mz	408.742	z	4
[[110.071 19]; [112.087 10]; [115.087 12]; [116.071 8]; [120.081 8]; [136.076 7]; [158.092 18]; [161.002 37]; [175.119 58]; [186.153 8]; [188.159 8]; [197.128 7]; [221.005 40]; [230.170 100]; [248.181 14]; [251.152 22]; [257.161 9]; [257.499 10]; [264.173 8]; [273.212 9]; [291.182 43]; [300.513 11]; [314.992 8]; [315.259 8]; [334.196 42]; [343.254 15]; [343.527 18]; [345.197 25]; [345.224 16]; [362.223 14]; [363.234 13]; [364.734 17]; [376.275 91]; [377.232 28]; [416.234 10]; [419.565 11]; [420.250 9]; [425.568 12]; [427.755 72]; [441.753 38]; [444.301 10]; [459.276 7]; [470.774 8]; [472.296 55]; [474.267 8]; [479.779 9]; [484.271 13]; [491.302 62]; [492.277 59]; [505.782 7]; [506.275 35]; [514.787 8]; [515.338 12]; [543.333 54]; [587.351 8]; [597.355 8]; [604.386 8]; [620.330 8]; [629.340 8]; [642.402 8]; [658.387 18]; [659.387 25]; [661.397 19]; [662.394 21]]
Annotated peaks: 376.275 -> y1 | 491.302 -> y2 | 604.386 -> y3 | 345.197 -> b1 | 251.152 -> b2^2 | 257.499 -> b4^3 | 300.513 -> b5^3 | 514.787 -> b6^2 | 343.527 -> b6^3 | 419.565 -> b8^3 | 484.271 -> b2-NH3 | 597.355 -> b3-NH3 | 377.232 -> b4-NH3^2 | 441.753 -> b5-NH3^2 | 505.782 -> b6-H2O^2 | 506.275 -> b6-NH3^2 | 620.330 -> b8-NH3^2 | 112.087 -> imm(R-NH3) | 230.170 -> whole tag
Match: (tmt)-DRIREEIDK(tmt) [99%]
Modified residues: a TMT 6/10/11-plex tag on the N-terminus and a TMT 6/10/11-plex tag on K9
Theoretical neutral mass: 1630.9408 Da
Cleavages seen: 7 of 8
Precursor neutral mass: 1630.939 Da

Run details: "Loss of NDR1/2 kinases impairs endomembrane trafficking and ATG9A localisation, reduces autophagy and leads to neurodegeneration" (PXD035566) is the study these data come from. The sample was prepared from Mus musculus. Sample details: strain: C57BL/6J background; material: hippocampus; time: postnatal day 20; extract: total proteome (phospho-enrichment flow-through), high-pH reversed-phase fraction; tmt mix: 5 control and 5 Ndr1/2 double knockout hippocampi; fraction: high-pH fraction 4. Proteins were cut into peptides with trypsin. Fragmentation: HCD; instrument: Orbitrap Eclipse.